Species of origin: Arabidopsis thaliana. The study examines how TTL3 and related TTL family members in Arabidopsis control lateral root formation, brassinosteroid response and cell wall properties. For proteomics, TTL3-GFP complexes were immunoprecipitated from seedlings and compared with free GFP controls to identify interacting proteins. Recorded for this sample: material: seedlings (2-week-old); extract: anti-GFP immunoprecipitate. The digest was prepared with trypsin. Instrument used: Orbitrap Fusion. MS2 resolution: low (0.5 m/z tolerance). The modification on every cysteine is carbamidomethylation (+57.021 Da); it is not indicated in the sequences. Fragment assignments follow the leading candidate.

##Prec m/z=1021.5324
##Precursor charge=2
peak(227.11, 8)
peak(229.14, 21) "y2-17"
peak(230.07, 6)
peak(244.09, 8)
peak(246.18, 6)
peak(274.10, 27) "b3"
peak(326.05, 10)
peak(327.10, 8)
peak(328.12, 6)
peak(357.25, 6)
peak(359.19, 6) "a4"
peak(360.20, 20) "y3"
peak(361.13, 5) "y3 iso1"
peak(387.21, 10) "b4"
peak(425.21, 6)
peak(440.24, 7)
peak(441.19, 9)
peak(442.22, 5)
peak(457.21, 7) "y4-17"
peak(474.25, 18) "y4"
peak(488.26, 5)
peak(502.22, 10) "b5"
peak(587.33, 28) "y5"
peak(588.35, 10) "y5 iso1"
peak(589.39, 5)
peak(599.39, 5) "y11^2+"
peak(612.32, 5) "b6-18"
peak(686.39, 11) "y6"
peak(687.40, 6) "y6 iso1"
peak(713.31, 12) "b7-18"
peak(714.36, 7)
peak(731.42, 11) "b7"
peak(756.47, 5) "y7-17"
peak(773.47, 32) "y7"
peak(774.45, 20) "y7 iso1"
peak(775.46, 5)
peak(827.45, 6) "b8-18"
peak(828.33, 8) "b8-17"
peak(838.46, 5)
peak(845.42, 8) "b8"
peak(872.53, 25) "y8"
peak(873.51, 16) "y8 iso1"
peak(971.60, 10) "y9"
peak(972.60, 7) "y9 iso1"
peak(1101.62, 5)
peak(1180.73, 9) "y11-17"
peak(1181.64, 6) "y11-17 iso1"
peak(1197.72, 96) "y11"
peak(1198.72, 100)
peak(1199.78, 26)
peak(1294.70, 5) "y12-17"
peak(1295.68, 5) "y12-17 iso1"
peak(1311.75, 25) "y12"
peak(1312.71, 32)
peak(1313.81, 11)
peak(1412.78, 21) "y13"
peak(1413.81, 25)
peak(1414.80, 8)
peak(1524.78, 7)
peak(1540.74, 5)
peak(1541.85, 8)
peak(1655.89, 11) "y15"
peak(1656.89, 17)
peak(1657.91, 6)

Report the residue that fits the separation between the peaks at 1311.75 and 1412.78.
The step is 101.03; threonine (T) has residue mass 101.05 and matches it.

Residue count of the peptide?
Length: 19 residues.

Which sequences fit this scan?
AAMLDQTNPEVVSVLNNVK
Est. probability: 0.99

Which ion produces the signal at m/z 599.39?
m/z: 599.39 | Ion: y11^2+ | Description: the last 11 residues (PEVVSVLNNVK), charge 2+

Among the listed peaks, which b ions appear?
b3, b4, b5, b7 and b8.

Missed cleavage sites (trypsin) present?
None present.